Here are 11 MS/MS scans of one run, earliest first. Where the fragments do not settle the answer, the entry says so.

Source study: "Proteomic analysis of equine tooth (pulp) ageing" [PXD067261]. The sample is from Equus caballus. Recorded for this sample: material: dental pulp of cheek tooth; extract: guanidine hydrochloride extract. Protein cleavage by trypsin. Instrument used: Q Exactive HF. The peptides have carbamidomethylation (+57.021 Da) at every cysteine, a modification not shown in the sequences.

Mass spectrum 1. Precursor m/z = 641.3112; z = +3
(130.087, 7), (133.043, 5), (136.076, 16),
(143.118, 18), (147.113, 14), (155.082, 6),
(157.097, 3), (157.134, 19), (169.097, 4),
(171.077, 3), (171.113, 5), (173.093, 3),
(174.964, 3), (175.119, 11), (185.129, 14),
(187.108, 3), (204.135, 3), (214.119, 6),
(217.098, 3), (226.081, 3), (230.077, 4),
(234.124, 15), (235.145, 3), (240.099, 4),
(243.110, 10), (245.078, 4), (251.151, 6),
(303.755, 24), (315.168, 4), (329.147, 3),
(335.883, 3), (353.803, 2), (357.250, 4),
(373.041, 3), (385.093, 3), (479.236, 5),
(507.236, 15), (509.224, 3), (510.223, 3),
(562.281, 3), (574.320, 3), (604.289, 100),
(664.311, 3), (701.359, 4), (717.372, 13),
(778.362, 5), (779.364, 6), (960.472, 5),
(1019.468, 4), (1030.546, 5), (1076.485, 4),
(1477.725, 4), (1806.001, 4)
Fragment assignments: 175.119 y1, 214.119 b2, 217.098 y4-NH3++, 243.110 internal-NAG, 479.236 b5, 507.236 y5, 604.289 y6, 664.311 b8, 717.372 y7, 778.362 b10, 779.364 b10 isotope, 1076.485 b13
Proposed sequence: VNAGHAGGGGPSNQLPGMSGR with an M+1 precursor
ID confidence: 0.90
Close rivals: none found
Bonds covered: 9 of 20 | Organism: Equus caballus

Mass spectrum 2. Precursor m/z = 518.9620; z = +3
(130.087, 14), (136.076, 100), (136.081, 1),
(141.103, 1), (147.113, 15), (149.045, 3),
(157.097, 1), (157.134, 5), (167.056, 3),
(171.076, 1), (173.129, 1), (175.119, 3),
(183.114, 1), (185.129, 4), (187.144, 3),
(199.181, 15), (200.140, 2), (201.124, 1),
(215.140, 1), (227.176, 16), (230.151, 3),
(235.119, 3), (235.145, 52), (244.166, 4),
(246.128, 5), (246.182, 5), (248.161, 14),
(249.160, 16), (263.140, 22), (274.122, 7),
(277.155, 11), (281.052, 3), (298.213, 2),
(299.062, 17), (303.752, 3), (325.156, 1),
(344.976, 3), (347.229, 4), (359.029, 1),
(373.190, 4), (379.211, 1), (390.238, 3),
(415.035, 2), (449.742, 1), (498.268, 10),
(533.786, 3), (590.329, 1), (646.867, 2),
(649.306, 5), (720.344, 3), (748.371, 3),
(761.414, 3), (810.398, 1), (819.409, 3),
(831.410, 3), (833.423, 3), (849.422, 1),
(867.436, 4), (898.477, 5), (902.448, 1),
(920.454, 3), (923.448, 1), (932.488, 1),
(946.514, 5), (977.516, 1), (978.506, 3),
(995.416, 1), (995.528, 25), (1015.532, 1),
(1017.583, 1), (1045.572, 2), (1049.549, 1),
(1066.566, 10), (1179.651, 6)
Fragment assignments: none made
Proposed sequence: unknown

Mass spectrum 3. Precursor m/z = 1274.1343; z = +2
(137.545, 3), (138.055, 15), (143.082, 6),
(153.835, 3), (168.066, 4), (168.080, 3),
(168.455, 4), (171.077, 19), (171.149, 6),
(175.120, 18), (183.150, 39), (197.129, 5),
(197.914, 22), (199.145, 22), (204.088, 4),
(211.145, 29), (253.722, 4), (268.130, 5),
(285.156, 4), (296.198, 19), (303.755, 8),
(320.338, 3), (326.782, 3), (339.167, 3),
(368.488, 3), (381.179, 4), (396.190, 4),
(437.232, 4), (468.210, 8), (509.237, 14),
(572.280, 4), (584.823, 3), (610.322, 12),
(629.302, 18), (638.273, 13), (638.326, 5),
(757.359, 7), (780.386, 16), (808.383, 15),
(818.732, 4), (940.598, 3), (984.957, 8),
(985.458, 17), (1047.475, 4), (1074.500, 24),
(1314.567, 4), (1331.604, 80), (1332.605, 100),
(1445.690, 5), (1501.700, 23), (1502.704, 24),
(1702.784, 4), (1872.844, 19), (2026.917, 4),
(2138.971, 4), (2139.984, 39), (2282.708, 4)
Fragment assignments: 171.149 a2, 175.120 y1, 199.145 b2, 268.130 internal-P[+15.9949]GP, 296.198 b3, 339.167 internal-PP[+15.9949]GA, 381.179 internal-P[+15.9949]GPP[+15.9949], 468.210 internal-PP[+15.9949]GAE, 509.237 internal-P[+15.9949]GPP[+15.9949]GA, 572.280 y5, 629.302 y6, 757.359 y7, 984.957 y20++, 985.458 y20++ isotope, 1074.500 y10, 1314.567 y13-NH3, 1331.604 y13, 1332.605 y13 isotope, 1501.700 y15, 1502.704 y15 isotope, 2138.971 y22
Proposed sequence: VVPLP[+15.9949]GPP[+15.9949]GAEGLP[+15.9949]GSP[+15.9949]GFQGPQGDR
ID confidence: 0.35
Close rivals: other (prob. 0.65)

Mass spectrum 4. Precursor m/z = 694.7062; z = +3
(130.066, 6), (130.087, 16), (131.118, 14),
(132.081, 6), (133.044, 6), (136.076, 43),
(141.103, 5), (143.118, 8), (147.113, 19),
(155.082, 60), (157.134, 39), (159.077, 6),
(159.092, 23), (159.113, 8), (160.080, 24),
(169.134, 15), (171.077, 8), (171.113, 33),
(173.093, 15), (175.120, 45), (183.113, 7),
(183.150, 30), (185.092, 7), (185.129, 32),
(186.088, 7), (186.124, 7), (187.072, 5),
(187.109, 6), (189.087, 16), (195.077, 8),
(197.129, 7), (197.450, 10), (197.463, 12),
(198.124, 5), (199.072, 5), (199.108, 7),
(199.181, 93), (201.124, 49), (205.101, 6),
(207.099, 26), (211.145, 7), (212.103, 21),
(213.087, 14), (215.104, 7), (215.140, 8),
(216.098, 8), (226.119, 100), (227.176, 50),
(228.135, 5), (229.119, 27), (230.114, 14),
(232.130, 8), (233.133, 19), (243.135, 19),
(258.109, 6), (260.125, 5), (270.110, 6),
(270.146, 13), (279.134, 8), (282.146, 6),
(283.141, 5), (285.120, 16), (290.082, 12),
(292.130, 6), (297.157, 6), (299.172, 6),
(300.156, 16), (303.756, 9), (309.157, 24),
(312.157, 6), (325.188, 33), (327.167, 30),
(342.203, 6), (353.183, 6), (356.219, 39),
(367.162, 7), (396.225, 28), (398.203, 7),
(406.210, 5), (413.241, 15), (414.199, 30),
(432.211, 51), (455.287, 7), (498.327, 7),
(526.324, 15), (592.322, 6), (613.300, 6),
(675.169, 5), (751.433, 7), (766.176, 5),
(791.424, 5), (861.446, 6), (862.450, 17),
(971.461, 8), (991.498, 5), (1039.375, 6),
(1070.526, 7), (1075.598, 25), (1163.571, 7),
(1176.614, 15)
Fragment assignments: 189.087 y2-H2O, 199.181 a2, 207.099 y2, 212.103 internal-GAT-H2O, 226.119 internal-PGA, 227.176 b2, 230.114 internal-GAT, 260.125 y3-H2O, 282.146 internal-EVA-H2O, 297.157 internal-APQ, 299.172 internal-QVA, 300.156 internal-EVA, 325.188 internal-PQV, 327.167 internal-TPGA, 342.203 internal-IEV, 353.183 internal-PTPG, 356.219 b3, 396.225 internal-VAPQ, 398.203 internal-SVNP, 413.241 internal-IEVA, 414.199 y5-H2O, 432.211 y5, 455.287 b4, 498.327 a5, 526.324 b5, 751.433 b7
Proposed sequence: IIEVAPQVATQSVNPTPGATS with an M+2 precursor
ID confidence: 0.85
Close rivals: other (prob. 0.15)
Bonds covered: 7 of 20

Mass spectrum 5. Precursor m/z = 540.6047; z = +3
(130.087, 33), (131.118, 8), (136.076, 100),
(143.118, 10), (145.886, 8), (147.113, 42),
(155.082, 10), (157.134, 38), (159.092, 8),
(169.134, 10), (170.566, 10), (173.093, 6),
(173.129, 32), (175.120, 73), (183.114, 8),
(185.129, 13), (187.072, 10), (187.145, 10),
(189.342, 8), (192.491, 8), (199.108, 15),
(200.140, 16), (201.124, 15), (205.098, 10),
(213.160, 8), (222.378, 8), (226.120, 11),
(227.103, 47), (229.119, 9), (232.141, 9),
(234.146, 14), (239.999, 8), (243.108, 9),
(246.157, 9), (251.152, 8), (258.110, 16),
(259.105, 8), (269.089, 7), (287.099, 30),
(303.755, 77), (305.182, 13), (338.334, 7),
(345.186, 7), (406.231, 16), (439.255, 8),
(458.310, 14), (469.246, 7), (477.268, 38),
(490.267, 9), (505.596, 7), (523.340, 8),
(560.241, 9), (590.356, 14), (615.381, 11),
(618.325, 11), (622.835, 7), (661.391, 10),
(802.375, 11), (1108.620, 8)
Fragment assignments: 130.087 y1-NH3, 147.113 y1, 234.146 y2, 258.110 internal-GEA, 259.105 a3, 269.089 b3-H2O, 287.099 b3, 305.182 y3, 406.231 y4, 477.268 y5, 560.241 internal-PEFGE, 590.356 y6, 661.391 y7
Proposed sequence: N[+0.9840]GNLPEFGEAIATASK
ID confidence: 0.75
Close rivals: NGN[+0.9840]LPEFGEAIATASK (prob. 0.10)
Organism: Equus caballus

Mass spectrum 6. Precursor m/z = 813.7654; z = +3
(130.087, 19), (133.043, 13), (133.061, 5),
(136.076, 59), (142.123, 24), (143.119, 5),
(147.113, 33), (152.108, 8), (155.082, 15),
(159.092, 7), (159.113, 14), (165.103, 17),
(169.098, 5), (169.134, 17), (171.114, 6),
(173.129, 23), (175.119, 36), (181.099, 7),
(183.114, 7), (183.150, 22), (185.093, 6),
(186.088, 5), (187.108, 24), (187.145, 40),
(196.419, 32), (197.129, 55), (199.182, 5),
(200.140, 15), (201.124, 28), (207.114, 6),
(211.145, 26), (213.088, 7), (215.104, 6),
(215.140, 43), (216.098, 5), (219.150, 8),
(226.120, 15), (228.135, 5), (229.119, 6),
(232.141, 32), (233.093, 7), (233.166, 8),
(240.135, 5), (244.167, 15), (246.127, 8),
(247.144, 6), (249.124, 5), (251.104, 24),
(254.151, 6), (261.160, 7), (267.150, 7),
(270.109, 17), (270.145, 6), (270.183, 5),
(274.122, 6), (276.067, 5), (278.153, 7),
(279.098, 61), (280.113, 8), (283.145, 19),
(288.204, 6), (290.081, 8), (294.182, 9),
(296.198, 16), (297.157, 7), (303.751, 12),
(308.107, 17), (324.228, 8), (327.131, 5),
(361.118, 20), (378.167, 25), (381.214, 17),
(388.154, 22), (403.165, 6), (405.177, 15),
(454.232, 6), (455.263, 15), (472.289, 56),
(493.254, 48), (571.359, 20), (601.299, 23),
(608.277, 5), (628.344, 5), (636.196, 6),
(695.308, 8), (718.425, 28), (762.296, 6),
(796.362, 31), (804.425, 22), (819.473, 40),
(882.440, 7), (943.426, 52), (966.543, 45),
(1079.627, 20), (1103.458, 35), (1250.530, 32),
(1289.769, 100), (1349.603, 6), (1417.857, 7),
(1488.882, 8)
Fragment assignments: 133.043 immonium C(cam), 175.119 y1, 187.145 a2, 197.129 b2-H2O, 215.140 b2, 228.135 y4-NH3++, 296.198 b3-H2O, 324.228 internal-PLI, 361.118 internal-CEA, 455.263 y4-NH3, 472.289 y4, 571.359 y5, 718.425 y6, 819.473 y7, 966.543 y8, 1079.627 y9, 1289.769 y11, 1417.857 y12, 1488.882 y13
Proposed sequence: LTVSSGDCEAKPLIFTFVPTVR with an M+2 precursor
ID confidence: 0.99
Close rivals: none found
Bonds covered: 11 of 21 | Organism: Equus caballus

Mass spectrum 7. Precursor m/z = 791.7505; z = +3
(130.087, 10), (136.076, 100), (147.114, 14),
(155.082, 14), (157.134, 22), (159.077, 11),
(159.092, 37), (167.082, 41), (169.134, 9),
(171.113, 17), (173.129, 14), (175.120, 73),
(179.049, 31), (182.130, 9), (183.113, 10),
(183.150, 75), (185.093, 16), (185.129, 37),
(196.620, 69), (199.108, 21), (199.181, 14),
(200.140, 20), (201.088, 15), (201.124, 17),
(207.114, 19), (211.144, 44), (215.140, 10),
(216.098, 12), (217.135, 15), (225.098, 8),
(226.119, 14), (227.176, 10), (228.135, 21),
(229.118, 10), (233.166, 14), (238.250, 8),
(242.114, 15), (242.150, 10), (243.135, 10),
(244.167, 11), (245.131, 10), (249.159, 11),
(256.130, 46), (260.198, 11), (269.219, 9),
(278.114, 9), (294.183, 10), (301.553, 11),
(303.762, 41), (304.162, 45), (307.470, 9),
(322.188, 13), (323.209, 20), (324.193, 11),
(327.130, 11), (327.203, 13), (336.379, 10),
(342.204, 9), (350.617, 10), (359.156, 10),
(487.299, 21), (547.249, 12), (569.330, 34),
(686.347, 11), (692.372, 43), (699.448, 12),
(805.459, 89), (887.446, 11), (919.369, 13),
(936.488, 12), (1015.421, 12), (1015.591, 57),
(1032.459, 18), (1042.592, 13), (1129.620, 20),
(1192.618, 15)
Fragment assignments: 136.076 immonium Y, 157.134 a2, 175.120 y1, 185.129 b2, 226.119 y3++, 242.150 internal-GLA, 322.188 y2, 692.372 y6, 805.459 y7, 1015.591 y9
Proposed sequence: IANDSSLNHEYLPILGLAEFR with an M+1 precursor
ID confidence: 0.40
Close rivals: IANN[+0.9840]SSLNHEYLPILGLAEFR with an M+1 precursor (prob. 0.15); IAN[+0.9840]NSSLNHEYLPILGLAEFR with an M+1 precursor (prob. 0.15); IANNSSLN[+0.9840]HEYLPILGLAEFR with an M+1 precursor (prob. 0.15)

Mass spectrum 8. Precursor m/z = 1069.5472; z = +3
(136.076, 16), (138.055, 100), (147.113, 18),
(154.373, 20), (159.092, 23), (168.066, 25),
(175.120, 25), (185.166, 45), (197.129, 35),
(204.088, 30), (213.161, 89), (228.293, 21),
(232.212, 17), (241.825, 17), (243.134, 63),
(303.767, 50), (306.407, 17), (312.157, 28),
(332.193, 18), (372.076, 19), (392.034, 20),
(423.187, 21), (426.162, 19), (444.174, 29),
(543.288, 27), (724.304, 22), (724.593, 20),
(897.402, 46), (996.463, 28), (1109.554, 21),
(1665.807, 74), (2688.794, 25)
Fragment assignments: 147.113 y1, 185.166 a2, 213.161 b2, 332.193 y3, 444.174 internal-PSSGD, 543.288 y5, 897.402 y8, 996.463 y9, 1109.554 y10, 1665.807 y16
Proposed sequence: VLELDTLVDNLSIDPSSGDILVGCHPNGQK with an M+1 precursor
ID confidence: 0.90
Close rivals: none found
Bonds covered: 8 of 29 | Organism: Equus caballus

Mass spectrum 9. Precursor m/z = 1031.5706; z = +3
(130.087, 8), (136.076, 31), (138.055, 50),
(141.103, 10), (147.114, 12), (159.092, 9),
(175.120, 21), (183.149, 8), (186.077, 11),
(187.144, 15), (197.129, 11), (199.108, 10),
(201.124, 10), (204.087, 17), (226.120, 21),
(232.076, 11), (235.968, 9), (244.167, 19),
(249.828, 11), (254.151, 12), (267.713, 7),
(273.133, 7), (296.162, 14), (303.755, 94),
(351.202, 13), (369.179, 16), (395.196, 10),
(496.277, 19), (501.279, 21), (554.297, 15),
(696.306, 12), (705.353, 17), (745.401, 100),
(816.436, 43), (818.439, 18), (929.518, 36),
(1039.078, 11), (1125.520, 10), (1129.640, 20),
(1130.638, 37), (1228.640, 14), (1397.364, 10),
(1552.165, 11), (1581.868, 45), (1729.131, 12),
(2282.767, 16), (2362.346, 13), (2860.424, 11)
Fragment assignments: 175.120 y1, 187.144 a2, 197.129 b2-H2O, 296.162 internal-PPT, 496.277 internal-PPTVT, 501.279 y4, 745.401 y6, 816.436 y7, 929.518 y8, 1039.078 y20++, 1129.640 y10, 1130.638 y10 isotope, 1581.868 y15
Proposed sequence: TLESTLEVAAPPTVTPQAGVSLLAPFPTQR with an M+1 precursor
ID confidence: 0.90
Close rivals: none found
Bonds covered: 8 of 29 | Organism: Equus caballus

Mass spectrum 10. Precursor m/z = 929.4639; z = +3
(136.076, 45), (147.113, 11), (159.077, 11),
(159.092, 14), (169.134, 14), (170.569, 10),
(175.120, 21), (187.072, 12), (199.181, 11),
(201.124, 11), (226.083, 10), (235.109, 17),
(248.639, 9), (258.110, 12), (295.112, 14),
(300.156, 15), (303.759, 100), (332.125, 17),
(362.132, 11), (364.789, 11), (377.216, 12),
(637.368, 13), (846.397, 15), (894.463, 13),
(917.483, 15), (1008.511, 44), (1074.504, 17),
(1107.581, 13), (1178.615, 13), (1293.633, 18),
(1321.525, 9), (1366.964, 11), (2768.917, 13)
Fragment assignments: 136.076 immonium Y, 175.120 y1, 258.110 internal-AGE, 300.156 internal-GEL, 377.216 y3, 637.368 y5, 846.397 b9, 894.463 y7, 1008.511 y8, 1074.504 b11, 1107.581 y9, 1178.615 y10, 1293.633 y11
Proposed sequence: APSYGAGELLDFSLADAVNQEFLTTR with an M+1 precursor
ID confidence: 0.90
Close rivals: none found
Bonds covered: 10 of 25 | Organism: Equus caballus

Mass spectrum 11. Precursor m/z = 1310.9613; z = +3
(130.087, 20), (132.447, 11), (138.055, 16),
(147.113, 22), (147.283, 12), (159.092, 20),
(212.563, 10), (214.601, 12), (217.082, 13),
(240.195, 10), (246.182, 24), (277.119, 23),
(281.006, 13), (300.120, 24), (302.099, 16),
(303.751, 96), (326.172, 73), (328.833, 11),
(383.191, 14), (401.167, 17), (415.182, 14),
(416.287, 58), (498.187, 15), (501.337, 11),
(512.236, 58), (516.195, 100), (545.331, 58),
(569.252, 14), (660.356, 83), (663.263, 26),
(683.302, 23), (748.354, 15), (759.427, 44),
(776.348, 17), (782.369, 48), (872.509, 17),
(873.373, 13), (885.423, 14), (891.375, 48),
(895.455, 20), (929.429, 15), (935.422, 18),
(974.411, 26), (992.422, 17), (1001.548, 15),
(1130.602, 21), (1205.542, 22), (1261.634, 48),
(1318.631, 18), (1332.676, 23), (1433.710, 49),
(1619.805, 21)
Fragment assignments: 130.087 y1-NH3, 147.113 y1, 159.092 immonium W, 217.082 internal-DT, 246.182 y2, 277.119 b2, 300.120 internal-PSD, 302.099 internal-DGE, 326.172 internal-PLD, 383.191 internal-PLDG, 401.167 internal-PSDT, 415.182 internal-LDGE, 416.287 y4, 512.236 internal-PLDGE, 516.195 internal-PSDTD, 545.331 y5, 660.356 y6, 663.263 internal-PSDTDF, 759.427 y7, 872.509 y8, 935.422 b8, 1001.548 y9, 1130.602 y10, 1205.542 b11, 1261.634 y11, 1318.631 b12, 1332.676 y12, 1433.710 y13, 1619.805 y14
Proposed sequence: EFFPLDGEGNVIPSDTDFLDTWTAMEELVDEGLVK with an M+2 precursor
ID confidence: 0.99
Close rivals: none found
Bonds covered: 17 of 34